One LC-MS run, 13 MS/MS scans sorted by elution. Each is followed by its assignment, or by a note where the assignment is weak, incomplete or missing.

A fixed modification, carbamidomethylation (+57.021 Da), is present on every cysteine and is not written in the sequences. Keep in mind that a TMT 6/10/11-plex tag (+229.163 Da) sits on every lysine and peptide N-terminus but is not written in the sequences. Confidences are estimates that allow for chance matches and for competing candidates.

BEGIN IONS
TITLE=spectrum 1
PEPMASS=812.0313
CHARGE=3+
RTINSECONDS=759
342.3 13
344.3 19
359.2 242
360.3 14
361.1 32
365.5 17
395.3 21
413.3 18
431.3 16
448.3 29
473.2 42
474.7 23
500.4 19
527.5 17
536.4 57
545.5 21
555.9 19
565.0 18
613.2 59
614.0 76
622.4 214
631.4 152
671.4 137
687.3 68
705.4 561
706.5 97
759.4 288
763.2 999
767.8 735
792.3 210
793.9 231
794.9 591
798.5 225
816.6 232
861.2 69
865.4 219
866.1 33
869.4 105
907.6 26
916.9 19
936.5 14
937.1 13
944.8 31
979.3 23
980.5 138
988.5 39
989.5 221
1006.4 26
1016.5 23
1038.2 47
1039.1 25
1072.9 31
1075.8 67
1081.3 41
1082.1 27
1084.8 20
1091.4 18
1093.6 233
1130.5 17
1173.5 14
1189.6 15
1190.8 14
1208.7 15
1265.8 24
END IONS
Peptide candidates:
- NSS(ph)RDSGRGDSVSDSGSDALR, 60%
- NS(ph)SRDSGRGDSVSDSGSDALR, 25%
- NSSRDS(ph)GRGDSVSDSGSDALR, 15%
Same sequence; the site is what is uncertain.
Fragment ions for the first candidate: {"y3": 359.2, "y3+i": 360.3, "b8-H3PO4^2": 536.4, "b9^2": 614.0, "b10-H3PO4^2": 622.4, "b10^2": 671.4, "y7": 705.4, "y7+i": 706.5, "b14-H3PO4^2": 816.6, "b14^2": 865.4, "b5": 869.4, "y9": 907.6, "y10-H2O": 988.5, "b18-H3PO4^2 or y10-NH3": 989.5, "y10": 1006.4, "b20-H3PO4^2": 1081.3, "y11": 1093.6, "y13": 1265.8}

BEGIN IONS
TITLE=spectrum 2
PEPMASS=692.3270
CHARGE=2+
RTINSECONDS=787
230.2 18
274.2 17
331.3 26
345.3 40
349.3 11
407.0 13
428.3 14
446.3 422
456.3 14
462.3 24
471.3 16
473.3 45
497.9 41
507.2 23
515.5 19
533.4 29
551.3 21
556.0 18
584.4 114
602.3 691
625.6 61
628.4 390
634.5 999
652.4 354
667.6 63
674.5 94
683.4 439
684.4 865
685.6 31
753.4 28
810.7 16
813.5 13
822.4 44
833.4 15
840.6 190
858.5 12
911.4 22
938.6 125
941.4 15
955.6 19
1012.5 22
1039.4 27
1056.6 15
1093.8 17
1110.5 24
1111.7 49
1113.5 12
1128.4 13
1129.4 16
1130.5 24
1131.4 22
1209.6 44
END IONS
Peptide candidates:
- DAGECANYVR, 30%
Fragment ions: {"b1": 345.3, "b3": 473.3, "y4-H2O": 533.4, "y4": 551.3, "b4-H2O": 584.4, "b4": 602.3, "parent-H2O^2": 683.4, "b6": 833.4, "y7": 911.4, "y9": 1039.4, "b8": 1110.5, "b9": 1209.6}

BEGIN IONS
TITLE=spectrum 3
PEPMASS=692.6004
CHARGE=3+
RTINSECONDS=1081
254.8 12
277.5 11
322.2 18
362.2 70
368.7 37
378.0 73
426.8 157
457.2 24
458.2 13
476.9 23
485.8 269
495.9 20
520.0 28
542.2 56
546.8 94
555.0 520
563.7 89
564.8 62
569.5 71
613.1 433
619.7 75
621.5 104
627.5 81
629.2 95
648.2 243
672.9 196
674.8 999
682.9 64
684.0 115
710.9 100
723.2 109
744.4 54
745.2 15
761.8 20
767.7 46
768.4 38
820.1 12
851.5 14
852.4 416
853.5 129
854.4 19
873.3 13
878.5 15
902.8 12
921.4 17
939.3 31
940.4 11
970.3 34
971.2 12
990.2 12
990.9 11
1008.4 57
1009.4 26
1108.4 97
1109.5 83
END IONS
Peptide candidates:
- ASS(ph)PAESS(ph)PEDSGYM(ox)R, 75%
- AS(ph)SPAESS(ph)PEDSGYM(ox)R, 25%
Same sequence; the site is what is uncertain.
Fragment ions for the first candidate: {"b6^2": 426.8, "b3-H3PO4": 457.2, "y8^2": 485.8, "y9-H3PO4^2": 520.0, "y4": 542.2, "b3": 555.0, "y10-H3PO4^2": 563.7, "y9^2": 569.5, "y10^2": 613.1, "y5": 629.2, "b5": 723.2, "y6": 744.4, "y6+i": 745.2, "b12^2": 767.7, "b6": 852.4, "b6+i": 853.5, "b7": 939.3, "b7+i": 940.4, "y8": 970.3, "y8+i": 971.2, "b8-H3PO4": 1008.4, "b8-H3PO4+i": 1009.4}

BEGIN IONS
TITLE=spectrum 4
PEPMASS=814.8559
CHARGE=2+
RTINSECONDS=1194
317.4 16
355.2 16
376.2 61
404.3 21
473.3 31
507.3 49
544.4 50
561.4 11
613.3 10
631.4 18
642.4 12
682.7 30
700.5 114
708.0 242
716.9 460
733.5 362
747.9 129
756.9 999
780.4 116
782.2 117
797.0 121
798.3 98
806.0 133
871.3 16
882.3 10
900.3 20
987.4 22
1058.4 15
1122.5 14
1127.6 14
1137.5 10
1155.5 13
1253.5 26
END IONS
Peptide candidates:
- SSS(ph)ASS(ph)PEMK, 95%
Modifications: phosphorylation on S3 and phosphorylation on S6 | Matched intensity: 25% | Residues whose order the peaks leave open: S1-S2, S3-A4, S5-S6, P7-E8
Fragment ions: {"b2": 404.3, "b3-H3PO4": 473.3, "y2": 507.3, "b4-H3PO4": 544.4, "b5-H3PO4": 631.4, "y4": 733.5, "b6-H3PO4": 798.3, "parent-H2O^2": 806.0, "y6": 987.4, "y8-H3PO4": 1127.6, "b9-H3PO4": 1155.5, "b9": 1253.5}

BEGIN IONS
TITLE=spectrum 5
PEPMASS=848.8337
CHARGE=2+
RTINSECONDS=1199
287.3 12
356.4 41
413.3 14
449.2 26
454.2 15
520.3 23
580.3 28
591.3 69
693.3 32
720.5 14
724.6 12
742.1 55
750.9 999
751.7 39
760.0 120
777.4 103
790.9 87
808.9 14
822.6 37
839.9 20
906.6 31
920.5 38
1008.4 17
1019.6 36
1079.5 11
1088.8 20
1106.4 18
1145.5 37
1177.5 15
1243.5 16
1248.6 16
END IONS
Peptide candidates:
- GS(ph)GS(ph)LEGEAAGCGR, 99%
Modifications: phosphorylation on S2 and phosphorylation on S4 | Matched intensity: 30% | Residues whose order the peaks leave open: G3-S4, L5-E6, G7-E8, G11-R14
Fragment ions: {"b1": 287.3, "b2-H3PO4": 356.4, "b3-H3PO4": 413.3, "y4": 449.2, "b2": 454.2, "y5": 520.3, "b4-H3PO4": 580.3, "y6": 591.3, "b5-H3PO4": 693.3, "y8": 777.4, "b6-H3PO4": 822.6, "parent-H2O^2": 839.9, "b6": 920.5, "b8-H3PO4": 1008.4, "y10": 1019.6, "b9-H3PO4": 1079.5, "b8": 1106.4, "y12-H3PO4": 1145.5, "b9": 1177.5, "b10": 1248.6}

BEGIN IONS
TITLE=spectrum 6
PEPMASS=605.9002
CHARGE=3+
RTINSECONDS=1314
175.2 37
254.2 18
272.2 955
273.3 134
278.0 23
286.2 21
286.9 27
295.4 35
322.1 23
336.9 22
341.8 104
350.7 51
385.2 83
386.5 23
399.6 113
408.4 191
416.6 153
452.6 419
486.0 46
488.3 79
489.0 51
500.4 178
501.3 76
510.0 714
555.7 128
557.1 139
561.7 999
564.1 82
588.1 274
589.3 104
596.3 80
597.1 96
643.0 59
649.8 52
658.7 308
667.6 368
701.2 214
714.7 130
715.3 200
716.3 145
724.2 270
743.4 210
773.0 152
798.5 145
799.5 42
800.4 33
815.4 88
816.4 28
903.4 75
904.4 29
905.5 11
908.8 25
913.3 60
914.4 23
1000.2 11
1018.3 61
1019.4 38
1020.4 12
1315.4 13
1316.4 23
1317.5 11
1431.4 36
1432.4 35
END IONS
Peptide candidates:
- DAS(ph)SQDCY(ph)DIPR, 65%
- DASS(ph)QDCY(ph)DIPR, 35%
Same sequence; the site is what is uncertain.
Fragment ions for the first candidate: {"y1": 175.2, "y2-H2O": 254.2, "y2": 272.2, "y3": 385.2, "b6-H3PO4^2": 408.4, "y6^2": 452.6, "b7-H3PO4^2": 488.3, "y4": 500.4, "y4+i": 501.3, "y7^2": 510.0, "b8-H2O^2": 649.8, "b8^2": 658.7, "b9-H3PO4^2": 667.6, "b10-H3PO4^2": 724.2, "y5": 743.4, "b10^2": 773.0, "b5": 798.5, "b5+i": 799.5, "b6-H3PO4": 815.4, "b6-H3PO4+i": 816.4, "y6": 903.4, "y6+i": 904.4, "b6": 913.3, "b6+i": 914.4, "y7": 1018.3, "y7+i": 1019.4, "b8": 1316.4, "b8+i": 1317.5, "b9": 1431.4, "b9+i": 1432.4}

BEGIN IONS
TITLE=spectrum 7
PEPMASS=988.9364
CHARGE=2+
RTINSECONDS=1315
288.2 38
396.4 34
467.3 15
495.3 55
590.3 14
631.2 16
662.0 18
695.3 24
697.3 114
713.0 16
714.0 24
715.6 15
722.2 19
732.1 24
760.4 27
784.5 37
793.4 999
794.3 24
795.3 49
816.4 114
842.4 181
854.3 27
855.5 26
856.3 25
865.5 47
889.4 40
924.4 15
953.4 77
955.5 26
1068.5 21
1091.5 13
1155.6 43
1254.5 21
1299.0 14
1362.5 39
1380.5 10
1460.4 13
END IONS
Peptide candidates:
- QQEEAQAVAAAS(ph)AAS(ph)R, 45%
Fragment ions: {"y7-H3PO4": 695.3, "y14-H3PO4^2": 697.3, "y6": 722.2, "y7": 793.4, "y7+i": 794.3, "y9-H3PO4": 865.5, "y13": 1362.5}

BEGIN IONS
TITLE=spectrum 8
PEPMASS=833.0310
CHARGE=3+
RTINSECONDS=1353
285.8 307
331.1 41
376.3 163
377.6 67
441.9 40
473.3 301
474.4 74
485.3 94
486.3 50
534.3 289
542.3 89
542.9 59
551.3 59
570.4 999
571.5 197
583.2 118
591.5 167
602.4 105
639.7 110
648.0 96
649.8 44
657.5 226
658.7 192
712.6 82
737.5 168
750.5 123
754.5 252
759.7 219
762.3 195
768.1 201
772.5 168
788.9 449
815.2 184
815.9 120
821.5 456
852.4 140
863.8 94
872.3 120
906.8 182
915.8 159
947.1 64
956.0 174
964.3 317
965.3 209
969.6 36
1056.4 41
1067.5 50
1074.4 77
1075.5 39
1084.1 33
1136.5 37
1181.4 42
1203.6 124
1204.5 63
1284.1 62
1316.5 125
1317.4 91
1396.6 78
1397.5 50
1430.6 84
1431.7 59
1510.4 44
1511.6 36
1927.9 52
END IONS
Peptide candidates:
- SASS(ph)DTSEELNSQDS(ph)PPK, 20%
- SASS(ph)DTSEELNS(ph)QDSPPK, 20%
- SAS(ph)SDTSEELNSQDS(ph)PPK, 15%
- SAS(ph)SDTSEELNS(ph)QDSPPK, 15%
Same sequence; the site is what is uncertain.
Fragment ions for the first candidate: {"y3^2": 285.8, "y1": 376.3, "y5-H3PO4^2": 377.6, "y6-H3PO4^2": 441.9, "y2": 473.3, "y2+i": 474.4, "y7-H3PO4^2": 485.3, "y7^2": 534.3, "y8-H3PO4^2": 542.3, "y3": 570.4, "y3+i": 571.5, "y8^2": 591.5, "b9^2": 602.4, "y9^2": 648.0, "b10-H2O^2": 649.8, "y10^2": 712.6, "y4": 737.5, "b12-H2O^2": 750.5, "y5-H3PO4": 754.5, "b12^2": 759.7, "y11-H2O^2": 768.1, "y5": 852.4, "b14-H2O^2 or b14-NH3^2": 872.3, "b15-H3PO4^2": 915.8, "b15^2": 964.3, "y7-H3PO4": 969.6, "b8-H2O": 1056.4, "y7": 1067.5, "b8": 1074.4, "b8+i": 1075.5, "y8": 1181.4, "b9": 1203.6, "b9+i": 1204.5, "b10": 1316.5, "b10+i": 1317.4, "b11": 1430.6, "b11+i": 1431.7}

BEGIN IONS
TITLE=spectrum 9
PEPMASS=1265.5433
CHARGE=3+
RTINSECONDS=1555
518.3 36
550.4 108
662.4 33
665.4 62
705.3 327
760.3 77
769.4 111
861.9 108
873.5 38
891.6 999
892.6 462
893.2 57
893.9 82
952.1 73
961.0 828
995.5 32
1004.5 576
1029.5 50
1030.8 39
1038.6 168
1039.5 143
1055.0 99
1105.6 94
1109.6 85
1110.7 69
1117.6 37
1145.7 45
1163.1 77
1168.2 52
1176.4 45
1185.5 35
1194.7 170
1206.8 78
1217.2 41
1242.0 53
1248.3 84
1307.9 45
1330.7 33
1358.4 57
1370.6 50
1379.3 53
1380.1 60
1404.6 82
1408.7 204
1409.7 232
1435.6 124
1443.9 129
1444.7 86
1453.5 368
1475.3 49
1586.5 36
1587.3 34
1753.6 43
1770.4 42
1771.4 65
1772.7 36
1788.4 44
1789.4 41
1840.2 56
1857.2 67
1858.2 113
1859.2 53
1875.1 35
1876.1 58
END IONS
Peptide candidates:
- TDS(ph)FSSM(ox)TSDSDTTSPTGQQPSDAFPEDSSK, 25%
- TDSFS(ph)SM(ox)TSDSDTTSPTGQQPSDAFPEDSSK, 15%
- TDSFSS(ph)M(ox)TSDSDTTSPTGQQPSDAFPEDSSK, 10%
- TDSFSSM(ox)TSDSDTTS(ph)PTGQQPSDAFPEDSSK, 10%
Same sequence; the site is what is uncertain.
Fragment ions for the first candidate: {"y3": 550.4, "b4-H3PO4": 662.4, "y4": 665.4, "y11^2": 705.3, "b4": 760.3, "y14^2": 861.9, "y6-H2O": 873.5, "y6": 891.6, "y6+i": 892.6, "y7": 1038.6, "y8": 1109.6, "y8+i": 1110.7, "b24^2": 1379.3, "y11": 1408.7, "b12": 1586.5, "b12+i": 1587.3}

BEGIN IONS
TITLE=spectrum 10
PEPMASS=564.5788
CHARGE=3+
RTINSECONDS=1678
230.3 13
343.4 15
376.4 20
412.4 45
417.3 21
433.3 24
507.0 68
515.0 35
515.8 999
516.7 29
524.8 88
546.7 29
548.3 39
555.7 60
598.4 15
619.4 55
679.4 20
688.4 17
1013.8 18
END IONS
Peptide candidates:
- GSVS(ph)DEEMMELR, 50%
- GS(ph)VSDEEMMELR, 40%
Same sequence; the site is what is uncertain.
Fragment ions for the first candidate: {"y3": 417.3, "y4": 548.3, "y5": 679.4}

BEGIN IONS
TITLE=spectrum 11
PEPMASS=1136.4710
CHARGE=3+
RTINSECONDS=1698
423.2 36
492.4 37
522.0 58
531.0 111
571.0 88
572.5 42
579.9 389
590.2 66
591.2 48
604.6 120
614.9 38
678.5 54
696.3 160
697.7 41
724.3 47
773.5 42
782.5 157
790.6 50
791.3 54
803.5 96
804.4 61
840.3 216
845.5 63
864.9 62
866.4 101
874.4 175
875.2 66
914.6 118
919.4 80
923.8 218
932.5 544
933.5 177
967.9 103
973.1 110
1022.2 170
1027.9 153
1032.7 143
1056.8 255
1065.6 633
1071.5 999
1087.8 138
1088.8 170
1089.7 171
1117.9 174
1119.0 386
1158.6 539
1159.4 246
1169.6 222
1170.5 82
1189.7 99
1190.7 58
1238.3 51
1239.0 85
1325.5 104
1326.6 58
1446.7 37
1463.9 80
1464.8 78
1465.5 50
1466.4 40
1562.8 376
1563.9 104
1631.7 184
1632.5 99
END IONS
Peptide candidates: unidentified

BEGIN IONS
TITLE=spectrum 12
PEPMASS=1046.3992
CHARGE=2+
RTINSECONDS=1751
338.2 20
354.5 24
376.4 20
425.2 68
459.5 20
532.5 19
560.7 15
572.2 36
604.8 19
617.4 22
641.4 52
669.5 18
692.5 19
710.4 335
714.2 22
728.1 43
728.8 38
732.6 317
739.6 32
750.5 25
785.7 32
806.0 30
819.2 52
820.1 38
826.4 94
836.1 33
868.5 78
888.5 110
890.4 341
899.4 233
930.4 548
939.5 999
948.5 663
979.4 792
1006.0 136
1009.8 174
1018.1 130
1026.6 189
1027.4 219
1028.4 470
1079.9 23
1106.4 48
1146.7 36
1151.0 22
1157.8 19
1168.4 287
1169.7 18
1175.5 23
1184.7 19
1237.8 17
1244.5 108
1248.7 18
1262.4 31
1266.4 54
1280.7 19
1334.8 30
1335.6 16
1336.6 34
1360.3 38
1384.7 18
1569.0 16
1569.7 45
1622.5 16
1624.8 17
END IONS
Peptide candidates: not identified

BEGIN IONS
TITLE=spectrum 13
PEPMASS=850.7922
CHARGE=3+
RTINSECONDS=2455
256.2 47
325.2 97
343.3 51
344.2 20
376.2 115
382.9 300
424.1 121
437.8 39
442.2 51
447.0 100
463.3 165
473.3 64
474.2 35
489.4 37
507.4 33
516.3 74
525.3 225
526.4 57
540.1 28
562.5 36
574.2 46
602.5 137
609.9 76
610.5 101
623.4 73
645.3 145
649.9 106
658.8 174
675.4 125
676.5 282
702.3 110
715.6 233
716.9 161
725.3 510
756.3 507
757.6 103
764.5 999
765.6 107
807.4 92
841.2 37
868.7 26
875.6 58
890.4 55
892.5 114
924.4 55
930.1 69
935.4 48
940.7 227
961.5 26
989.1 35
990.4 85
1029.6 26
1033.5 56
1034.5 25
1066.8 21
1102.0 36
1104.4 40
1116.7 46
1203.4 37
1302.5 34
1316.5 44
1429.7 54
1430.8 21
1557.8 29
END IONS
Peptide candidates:
- LMQVNDTLTSEDAGLRNSK, 70%
Fragment ions: {"b1": 343.3, "y1": 376.2, "y5^2": 424.1, "y2": 463.3, "a3": 574.2, "b3": 602.5, "y9^2": 609.9, "b9^2": 623.4, "y14^2": 868.7, "a8": 1116.7}

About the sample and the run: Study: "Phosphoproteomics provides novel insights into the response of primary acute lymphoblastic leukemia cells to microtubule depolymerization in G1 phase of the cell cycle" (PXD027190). Species of origin: Homo sapiens. Sample conditions: strain: ALL-5 primary acute lymphoblastic leukemia cells; material: cells (G1 phase, elutriated); health: acute lymphoblastic leukemia; medium: Iscove's Modified Dulbecco's Medium with supplements; extract: phosphopeptide enriched (TiO2 and Fe-NTA). The peptides result from digestion with trypsin. MS/MS acquired on Orbitrap Fusion Lumos. Fragment m/z values are accurate only to about 0.5.